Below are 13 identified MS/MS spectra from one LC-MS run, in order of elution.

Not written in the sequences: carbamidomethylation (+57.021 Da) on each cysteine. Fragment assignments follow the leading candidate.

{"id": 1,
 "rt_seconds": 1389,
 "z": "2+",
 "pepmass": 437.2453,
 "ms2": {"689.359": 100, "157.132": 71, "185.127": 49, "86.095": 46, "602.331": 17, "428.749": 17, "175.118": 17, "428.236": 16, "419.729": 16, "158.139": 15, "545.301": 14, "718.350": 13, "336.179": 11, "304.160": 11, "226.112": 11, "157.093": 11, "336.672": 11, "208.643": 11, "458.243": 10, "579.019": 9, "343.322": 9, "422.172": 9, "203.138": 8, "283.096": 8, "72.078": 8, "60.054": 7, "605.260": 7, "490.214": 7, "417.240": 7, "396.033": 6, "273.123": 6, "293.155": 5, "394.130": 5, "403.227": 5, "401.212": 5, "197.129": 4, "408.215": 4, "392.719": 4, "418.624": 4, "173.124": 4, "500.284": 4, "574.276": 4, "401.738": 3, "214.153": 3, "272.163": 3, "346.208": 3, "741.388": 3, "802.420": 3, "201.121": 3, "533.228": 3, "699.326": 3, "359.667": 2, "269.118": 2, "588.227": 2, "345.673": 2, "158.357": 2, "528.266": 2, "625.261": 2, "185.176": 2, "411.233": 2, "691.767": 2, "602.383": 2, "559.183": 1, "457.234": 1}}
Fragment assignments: 175.118 y1+ | 304.160 y2+ | 417.240 y3+ | 545.301 y4+ | 602.331 y5+ | 689.359 y6+ | 185.127 b2+ | 272.163 b3+ | 457.234 b5+ | 528.266 y4-NH3+ | 293.155 y5-NH3++ | 336.179 y6-H2O++ | 336.672 y6-NH3++ | 392.719 y7-H2O++ | 157.132 a2+ | 428.236 prec-H2O++ | 201.121 int(LS) | 86.095 imm(L/I)
Candidate: ALSGQLER (high)
Mods: none | Theoretical neutral mass: 872.4716 Da

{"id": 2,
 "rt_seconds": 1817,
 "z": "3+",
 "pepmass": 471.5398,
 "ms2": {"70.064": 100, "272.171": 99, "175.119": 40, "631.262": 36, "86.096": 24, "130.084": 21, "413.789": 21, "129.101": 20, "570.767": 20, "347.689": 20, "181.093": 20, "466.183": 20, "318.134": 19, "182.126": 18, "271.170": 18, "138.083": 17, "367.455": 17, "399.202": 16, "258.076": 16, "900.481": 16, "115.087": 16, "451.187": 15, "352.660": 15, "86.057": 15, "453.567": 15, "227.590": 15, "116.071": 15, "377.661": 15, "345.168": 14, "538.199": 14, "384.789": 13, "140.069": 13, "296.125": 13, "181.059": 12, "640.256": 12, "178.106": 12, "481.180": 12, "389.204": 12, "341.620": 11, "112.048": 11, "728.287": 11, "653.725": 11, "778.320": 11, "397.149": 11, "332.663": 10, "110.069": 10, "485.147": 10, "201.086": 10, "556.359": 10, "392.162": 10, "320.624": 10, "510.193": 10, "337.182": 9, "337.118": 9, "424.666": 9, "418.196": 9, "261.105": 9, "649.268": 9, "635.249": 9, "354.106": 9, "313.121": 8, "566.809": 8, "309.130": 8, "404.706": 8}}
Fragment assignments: 175.119 y1+ | 272.171 y2+ | 631.262 y5+ | 309.130 b3+ | 538.199 b5+ | 635.249 b6+ | 318.134 b6++ | 481.180 int(NHDN) | 70.064 imm(P) | 110.069 imm(H)
Candidate: GNHDNPFEDDPR (fairly high)
Mods: none | Theoretical neutral mass: 1411.5753 Da

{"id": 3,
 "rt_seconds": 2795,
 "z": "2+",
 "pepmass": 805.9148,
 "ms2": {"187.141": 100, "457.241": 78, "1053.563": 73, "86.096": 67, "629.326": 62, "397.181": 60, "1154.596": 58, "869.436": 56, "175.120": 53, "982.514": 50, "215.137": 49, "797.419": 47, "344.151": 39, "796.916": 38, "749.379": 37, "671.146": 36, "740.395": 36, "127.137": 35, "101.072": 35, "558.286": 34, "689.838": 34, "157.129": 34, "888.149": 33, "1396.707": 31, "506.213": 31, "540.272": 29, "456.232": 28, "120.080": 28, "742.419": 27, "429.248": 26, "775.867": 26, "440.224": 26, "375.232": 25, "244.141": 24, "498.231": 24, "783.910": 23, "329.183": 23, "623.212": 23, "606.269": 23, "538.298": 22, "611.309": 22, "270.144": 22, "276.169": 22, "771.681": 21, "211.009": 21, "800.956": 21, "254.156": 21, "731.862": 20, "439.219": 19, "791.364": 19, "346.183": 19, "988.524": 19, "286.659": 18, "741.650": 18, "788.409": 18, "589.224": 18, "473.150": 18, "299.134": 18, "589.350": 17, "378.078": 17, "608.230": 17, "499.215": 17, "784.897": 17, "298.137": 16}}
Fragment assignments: 175.120 y1+ | 276.169 y2+ | 375.232 y3+ | 538.298 y4+ | 740.395 y6+ | 869.436 y7+ | 982.514 y8+ | 1053.563 y9+ | 1154.596 y10+ | 1396.707 y13+ | 749.379 y14++ | 215.137 b2+ | 329.183 b4+ | 457.241 b5+ | 558.286 b6+ | 629.326 b7+ | 742.419 b8+ | 540.272 b6-H2O+ | 611.309 b7-H2O+ | 187.141 a2+ | 429.248 a5+ | 796.916 prec-H2O++ | 797.419 prec-NH3++ | 86.096 imm(L/I) | 101.072 imm(Q)
Candidate: ITGGQTAIETTYVTR (fairly high)
Mods: none | Theoretical neutral mass: 1609.8312 Da

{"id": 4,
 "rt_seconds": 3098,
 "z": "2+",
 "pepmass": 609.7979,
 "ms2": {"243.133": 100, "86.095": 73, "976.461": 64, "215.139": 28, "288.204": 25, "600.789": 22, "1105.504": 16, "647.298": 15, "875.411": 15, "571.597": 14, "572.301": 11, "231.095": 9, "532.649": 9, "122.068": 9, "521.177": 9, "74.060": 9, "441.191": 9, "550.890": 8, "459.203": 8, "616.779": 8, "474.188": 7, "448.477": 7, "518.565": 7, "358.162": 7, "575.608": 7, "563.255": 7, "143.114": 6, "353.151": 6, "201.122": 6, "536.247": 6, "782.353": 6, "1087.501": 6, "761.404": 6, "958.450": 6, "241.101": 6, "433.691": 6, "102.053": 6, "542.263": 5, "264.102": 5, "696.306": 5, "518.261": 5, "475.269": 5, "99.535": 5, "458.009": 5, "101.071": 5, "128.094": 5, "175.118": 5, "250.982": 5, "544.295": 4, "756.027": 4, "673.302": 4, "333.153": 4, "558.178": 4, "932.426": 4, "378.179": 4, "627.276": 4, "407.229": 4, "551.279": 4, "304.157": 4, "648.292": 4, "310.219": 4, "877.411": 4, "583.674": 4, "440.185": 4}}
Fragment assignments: 175.118 y1+ | 288.204 y2+ | 518.261 y4+ | 647.298 y5+ | 875.411 y7+ | 976.461 y8+ | 1105.504 y9+ | 243.133 b2+ | 459.203 b4+ | 572.301 b5+ | 958.450 y8-H2O+ | 1087.501 y9-H2O+ | 441.191 b4-H2O+ | 215.139 a2+ | 544.295 a5+ | 600.789 prec-H2O++ | 358.162 int(DLE) | 74.060 imm(T) | 86.095 imm(L/I)
Candidate: IETDLEDDLR (high)
Mods: none | Theoretical neutral mass: 1217.5776 Da

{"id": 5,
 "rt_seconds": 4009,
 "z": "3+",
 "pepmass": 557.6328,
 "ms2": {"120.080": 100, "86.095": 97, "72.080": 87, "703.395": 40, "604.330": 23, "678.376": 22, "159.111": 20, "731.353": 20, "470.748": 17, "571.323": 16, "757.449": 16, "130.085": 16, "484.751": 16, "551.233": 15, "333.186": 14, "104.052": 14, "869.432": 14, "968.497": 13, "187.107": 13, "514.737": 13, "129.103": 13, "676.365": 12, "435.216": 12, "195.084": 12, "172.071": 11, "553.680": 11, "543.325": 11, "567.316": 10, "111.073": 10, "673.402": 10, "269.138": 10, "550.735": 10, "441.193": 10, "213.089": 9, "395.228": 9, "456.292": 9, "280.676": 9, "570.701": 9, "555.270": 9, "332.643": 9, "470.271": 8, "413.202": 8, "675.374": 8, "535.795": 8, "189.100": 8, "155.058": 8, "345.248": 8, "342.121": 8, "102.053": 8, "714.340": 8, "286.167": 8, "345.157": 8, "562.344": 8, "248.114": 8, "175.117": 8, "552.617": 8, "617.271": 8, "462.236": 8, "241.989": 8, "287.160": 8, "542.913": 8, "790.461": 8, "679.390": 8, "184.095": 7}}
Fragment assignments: 604.330 y6+ | 703.395 y7+ | 470.271 b4+ | 567.316 b5+ | 869.432 b8+ | 435.216 b8++ | 968.497 b9+ | 484.751 b9++ | 129.103 y1-H2O+ | 130.085 y1-NH3+ | 187.107 y2-NH3+ | 120.080 b2-NH3++ | 172.071 int(GN) | 72.080 imm(V) | 86.095 imm(L/I) | 102.053 imm(E) | 104.052 imm(M)
Candidate: VRVDPMGNVVGTIEGK (fairly high)
Mods: none | Theoretical neutral mass: 1669.8821 Da

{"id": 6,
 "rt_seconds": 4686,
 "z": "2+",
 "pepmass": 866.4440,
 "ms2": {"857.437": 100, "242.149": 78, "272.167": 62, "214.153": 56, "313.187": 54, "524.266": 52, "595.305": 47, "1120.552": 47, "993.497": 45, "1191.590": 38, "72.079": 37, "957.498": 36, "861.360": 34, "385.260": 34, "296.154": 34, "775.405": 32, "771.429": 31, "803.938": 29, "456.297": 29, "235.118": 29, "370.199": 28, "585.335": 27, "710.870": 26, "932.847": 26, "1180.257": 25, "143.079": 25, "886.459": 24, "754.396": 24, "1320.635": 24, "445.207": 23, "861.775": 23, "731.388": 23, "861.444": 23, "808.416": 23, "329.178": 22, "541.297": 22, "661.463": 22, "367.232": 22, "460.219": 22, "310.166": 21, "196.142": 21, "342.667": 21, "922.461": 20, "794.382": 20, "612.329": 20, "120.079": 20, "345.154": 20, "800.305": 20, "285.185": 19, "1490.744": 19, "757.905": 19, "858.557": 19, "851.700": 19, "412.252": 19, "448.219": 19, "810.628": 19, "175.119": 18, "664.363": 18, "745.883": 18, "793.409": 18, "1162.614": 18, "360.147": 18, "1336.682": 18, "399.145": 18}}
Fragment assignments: 175.119 y1+ | 272.167 y2+ | 385.260 y3+ | 456.297 y4+ | 585.335 y5+ | 771.429 y7+ | 886.459 y8+ | 957.498 y9+ | 1120.552 y10+ | 1191.590 y11+ | 1320.635 y12+ | 1490.744 y14+ | 745.883 y14++ | 242.149 b2+ | 313.187 b3+ | 412.252 b4+ | 541.297 b5+ | 612.329 b6+ | 775.405 b7+ | 754.396 y7-NH3+ | 793.409 y15-H2O++ | 524.266 b5-NH3+ | 595.305 b6-NH3+ | 214.153 a2+ | 857.437 prec-H2O++ | 72.079 imm(V)
Candidate: QLAVEAYADSVEALPR (fairly high)
Mods: none | Theoretical neutral mass: 1730.8839 Da
Likely interfering peptide: QFTAGILEHAPAVTAVANPTVNSYK, charge 3, m/z 867.13; its peaks: 448.219 b4+ | 808.416 y7+ | 922.461 y8+ | 993.497 y9+

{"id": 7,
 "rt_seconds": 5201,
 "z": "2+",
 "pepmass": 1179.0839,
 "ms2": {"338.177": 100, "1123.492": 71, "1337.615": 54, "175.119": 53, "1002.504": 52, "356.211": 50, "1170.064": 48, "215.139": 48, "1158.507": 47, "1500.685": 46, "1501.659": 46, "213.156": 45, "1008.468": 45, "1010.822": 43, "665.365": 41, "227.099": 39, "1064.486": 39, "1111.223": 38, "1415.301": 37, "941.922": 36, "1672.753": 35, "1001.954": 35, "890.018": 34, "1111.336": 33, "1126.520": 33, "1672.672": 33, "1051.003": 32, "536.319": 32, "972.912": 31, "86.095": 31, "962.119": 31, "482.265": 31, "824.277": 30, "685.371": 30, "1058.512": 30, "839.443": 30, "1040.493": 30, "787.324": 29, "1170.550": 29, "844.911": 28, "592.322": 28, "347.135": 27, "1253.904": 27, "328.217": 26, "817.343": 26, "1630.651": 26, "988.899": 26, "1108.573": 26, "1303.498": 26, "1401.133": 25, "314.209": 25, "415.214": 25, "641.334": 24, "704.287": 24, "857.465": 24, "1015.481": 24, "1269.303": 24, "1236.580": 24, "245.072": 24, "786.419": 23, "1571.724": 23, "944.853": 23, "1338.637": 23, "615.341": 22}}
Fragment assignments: 175.119 y1+ | 338.177 y2+ | 536.319 y4+ | 665.365 y5+ | 1008.468 y8+ | 1123.492 y9+ | 1236.580 y10+ | 1337.615 y11+ | 1500.685 y12+ | 1571.724 y13+ | 1672.753 y14+ | 356.211 b3+ | 685.371 b6+ | 786.419 b7+ | 857.465 b8+ | 941.922 y16-H2O++ | 839.443 b8-H2O+ | 1002.504 b9-H2O+ | 215.139 a2+ | 328.217 a3+ | 1170.064 prec-H2O++ | 1170.550 prec-NH3++ | 86.095 imm(L/I)
Candidate: LELTLDTAYTLDNNDEVVYR (high)
Mods: none | Theoretical neutral mass: 2356.1434 Da

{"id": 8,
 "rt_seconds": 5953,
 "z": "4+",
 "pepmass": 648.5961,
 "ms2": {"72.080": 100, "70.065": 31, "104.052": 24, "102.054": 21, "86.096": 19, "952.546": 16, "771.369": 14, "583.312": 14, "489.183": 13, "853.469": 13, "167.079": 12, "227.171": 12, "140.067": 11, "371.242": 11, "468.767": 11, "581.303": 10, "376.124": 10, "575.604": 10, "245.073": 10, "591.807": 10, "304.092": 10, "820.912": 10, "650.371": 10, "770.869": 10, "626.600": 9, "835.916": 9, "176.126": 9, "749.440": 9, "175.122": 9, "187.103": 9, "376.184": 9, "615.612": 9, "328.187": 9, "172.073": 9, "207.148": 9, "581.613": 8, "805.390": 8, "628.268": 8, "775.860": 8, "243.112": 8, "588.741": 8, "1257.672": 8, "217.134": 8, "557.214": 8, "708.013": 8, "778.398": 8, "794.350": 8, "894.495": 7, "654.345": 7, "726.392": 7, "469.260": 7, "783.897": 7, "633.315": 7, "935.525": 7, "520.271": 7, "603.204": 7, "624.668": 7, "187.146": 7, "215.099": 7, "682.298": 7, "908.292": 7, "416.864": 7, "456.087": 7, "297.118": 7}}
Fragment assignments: 175.122 y1+ | 371.242 y3+ | 650.371 y6+ | 749.440 y7+ | 469.260 y9++ | 583.312 y11++ | 770.869 y14++ | 853.469 b8+ | 952.546 b9+ | 935.525 b9-NH3+ | 70.065 imm(P) | 72.080 imm(V) | 86.096 imm(L/I) | 104.052 imm(M) | 771.369 y14++ iso1
Candidate: KLINEPSAVVDEMLDGMVAAHPVR (fairly high)
Mods: none | Theoretical neutral mass: 2590.3247 Da

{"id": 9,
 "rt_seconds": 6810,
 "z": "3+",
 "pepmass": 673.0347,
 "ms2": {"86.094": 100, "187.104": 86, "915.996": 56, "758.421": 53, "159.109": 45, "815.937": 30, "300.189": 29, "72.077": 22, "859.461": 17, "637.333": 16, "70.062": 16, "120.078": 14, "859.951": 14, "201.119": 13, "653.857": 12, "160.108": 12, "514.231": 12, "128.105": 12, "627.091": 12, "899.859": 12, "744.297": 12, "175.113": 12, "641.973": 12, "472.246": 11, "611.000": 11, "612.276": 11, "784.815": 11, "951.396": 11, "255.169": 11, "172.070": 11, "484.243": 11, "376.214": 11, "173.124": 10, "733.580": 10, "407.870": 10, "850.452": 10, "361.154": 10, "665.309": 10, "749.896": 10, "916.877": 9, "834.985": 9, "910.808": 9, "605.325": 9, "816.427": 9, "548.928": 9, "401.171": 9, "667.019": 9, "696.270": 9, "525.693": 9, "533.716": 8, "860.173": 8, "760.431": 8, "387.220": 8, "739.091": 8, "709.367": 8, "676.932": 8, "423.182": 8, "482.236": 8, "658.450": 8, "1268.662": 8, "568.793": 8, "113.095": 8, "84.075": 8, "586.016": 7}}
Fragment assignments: 637.333 y5+ | 758.421 y13++ | 815.937 y14++ | 859.461 y15++ | 915.996 y16++ | 611.000 y16+++ | 300.189 b3+ | 387.220 b4+ | 472.246 y4-H2O+ | 749.896 y13-NH3++ | 850.452 y15-H2O++ | 484.243 b5-H2O+ | 667.019 prec-H2O+++ | 86.094 imm(L/I)
Candidate: SVLSDPLRDINGLFDSLR (fairly high)
Mods: none | Theoretical neutral mass: 2016.0640 Da

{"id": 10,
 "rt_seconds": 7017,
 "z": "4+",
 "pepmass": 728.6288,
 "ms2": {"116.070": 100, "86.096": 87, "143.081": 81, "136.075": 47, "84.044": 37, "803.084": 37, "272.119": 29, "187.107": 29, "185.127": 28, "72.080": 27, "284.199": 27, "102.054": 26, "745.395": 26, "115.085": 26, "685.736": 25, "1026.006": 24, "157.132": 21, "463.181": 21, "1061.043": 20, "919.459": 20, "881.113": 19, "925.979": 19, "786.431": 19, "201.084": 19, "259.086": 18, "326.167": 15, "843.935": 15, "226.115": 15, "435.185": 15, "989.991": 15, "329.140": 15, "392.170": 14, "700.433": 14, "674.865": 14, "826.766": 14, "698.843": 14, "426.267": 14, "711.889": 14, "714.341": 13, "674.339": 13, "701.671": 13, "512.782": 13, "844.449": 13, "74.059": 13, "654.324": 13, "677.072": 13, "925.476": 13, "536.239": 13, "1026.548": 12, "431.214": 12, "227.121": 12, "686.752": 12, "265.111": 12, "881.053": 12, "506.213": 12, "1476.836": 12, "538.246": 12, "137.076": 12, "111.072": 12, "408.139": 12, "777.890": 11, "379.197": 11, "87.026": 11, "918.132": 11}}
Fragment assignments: 674.339 y6+ | 786.431 y15++ | 843.935 y16++ | 925.476 y17++ | 989.991 y18++ | 1061.043 y20++ | 745.395 y21+++ | 143.081 b2+ | 272.119 b3+ | 435.185 b4+ | 506.213 b5+ | 115.085 a2+ | 408.139 int(EYD) | 72.080 imm(V) | 74.059 imm(T) | 84.044 imm(E-H2O) | 86.096 imm(L/I) | 102.054 imm(E) | 136.075 imm(Y) | 925.979 y17++ iso1
Candidate: AAEYATAIAAEYDAAVHAVHVLGEDVVR (fairly high)
Mods: none | Theoretical neutral mass: 2910.4512 Da

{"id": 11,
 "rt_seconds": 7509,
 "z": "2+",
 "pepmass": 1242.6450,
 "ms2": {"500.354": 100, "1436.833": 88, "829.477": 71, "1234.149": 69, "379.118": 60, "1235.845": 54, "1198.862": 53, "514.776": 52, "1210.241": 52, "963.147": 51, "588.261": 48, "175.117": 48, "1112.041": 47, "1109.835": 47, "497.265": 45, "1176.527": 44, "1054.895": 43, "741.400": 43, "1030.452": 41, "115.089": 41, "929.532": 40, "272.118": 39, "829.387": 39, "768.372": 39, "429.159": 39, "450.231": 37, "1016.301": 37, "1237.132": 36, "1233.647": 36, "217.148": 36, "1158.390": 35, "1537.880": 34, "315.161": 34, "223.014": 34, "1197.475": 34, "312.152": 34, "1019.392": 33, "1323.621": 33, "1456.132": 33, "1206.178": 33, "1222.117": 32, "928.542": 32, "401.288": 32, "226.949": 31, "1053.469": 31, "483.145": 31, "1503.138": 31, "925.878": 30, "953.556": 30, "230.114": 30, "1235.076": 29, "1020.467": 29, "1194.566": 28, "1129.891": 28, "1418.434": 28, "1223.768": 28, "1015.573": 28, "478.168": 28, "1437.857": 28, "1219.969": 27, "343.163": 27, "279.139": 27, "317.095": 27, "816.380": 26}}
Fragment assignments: 175.117 y1+ | 401.288 y3+ | 500.354 y4+ | 829.477 y7+ | 928.542 y8+ | 1436.833 y13+ | 1537.880 y14+ | 343.163 b4+ | 816.380 b9+ | 1030.452 b11-H2O+ | 1233.647 prec-H2O++ | 1234.149 prec-NH3++
Candidate: IGDGLSTGDMTPVQALVEAEVLIR (fairly high)
Mods: none | Theoretical neutral mass: 2483.2941 Da

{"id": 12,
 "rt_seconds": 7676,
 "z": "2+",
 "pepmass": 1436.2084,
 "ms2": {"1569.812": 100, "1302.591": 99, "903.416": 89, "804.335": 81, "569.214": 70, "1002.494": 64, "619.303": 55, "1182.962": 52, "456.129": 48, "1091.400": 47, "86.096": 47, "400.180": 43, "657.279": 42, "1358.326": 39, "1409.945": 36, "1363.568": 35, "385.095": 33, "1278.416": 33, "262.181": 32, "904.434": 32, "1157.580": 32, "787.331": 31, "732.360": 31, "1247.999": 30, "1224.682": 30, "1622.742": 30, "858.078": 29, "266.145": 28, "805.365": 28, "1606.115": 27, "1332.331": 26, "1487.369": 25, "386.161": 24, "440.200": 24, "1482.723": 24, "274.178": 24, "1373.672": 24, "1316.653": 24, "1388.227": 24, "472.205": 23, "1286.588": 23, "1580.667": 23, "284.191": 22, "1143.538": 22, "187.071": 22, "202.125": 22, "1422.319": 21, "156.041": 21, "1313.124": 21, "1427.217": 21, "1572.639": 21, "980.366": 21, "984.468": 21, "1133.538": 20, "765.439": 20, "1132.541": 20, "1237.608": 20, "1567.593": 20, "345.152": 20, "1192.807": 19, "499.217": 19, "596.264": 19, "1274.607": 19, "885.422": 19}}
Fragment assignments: 619.303 y5+ | 1132.541 y10+ | 1316.653 y12+ | 1373.672 y13+ | 1569.812 y15+ | 400.180 b4+ | 657.279 b7+ | 804.335 b8+ | 903.416 b9+ | 1002.494 b10+ | 1302.591 b13+ | 569.214 b6-NH3+ | 787.331 b8-NH3+ | 885.422 b9-H2O+ | 984.468 b10-H2O+ | 1274.607 a13+ | 1427.217 prec-H2O++ | 86.096 imm(L/I) | 1133.538 y10+ iso1
Candidate: NGDIDAAFVVGGWPVGAIEELAATEDVR (fairly high)
Mods: none | Theoretical neutral mass: 2870.4087 Da

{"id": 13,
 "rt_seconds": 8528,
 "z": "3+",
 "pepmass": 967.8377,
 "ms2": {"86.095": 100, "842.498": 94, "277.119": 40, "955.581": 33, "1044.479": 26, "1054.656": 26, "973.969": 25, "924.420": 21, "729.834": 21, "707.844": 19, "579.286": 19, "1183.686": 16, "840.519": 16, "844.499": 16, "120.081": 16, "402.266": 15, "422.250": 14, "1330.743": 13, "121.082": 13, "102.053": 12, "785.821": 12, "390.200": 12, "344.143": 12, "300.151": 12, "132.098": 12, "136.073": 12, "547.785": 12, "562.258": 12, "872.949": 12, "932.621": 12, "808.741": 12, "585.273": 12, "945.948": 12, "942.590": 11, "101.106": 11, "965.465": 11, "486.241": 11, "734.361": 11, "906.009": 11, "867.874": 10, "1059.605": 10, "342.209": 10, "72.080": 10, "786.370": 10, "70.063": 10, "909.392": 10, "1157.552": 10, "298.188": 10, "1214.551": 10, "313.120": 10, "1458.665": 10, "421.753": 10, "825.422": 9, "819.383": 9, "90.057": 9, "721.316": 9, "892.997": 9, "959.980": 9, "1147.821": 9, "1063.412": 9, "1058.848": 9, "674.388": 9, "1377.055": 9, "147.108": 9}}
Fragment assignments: 402.266 y4+ | 842.498 y8+ | 421.753 y8++ | 955.581 y9+ | 1054.656 y10+ | 1183.686 y11+ | 1330.743 y12+ | 734.361 b6+ | 1044.479 b8+ | 1157.552 b9+ | 579.286 b9++ | 1458.665 b12+ | 729.834 b12++ | 786.370 b13++ | 924.420 b15++ | 973.969 b16++ | 721.316 b12-NH3++ | 965.465 b16-NH3++ | 277.119 int(FE) | 390.200 int(FIE) | 70.063 imm(P) | 72.080 imm(V) | 86.095 imm(L/I) | 101.106 imm(K) | 120.081 imm(F) | 136.073 imm(Y)
Candidate: IRDFSDYFIEGDLFEVLPELTAALK (fairly high)
Mods: none | Theoretical neutral mass: 2900.4848 Da

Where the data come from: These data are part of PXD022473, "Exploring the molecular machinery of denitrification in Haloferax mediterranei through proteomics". Source species: Haloferax mediterranei ATCC 33500. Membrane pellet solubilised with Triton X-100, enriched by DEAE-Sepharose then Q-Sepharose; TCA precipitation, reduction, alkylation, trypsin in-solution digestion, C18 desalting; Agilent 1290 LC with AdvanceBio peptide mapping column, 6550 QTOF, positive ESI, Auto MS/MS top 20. Peptides were generated by digestion with trypsin. Fragmentation = CID.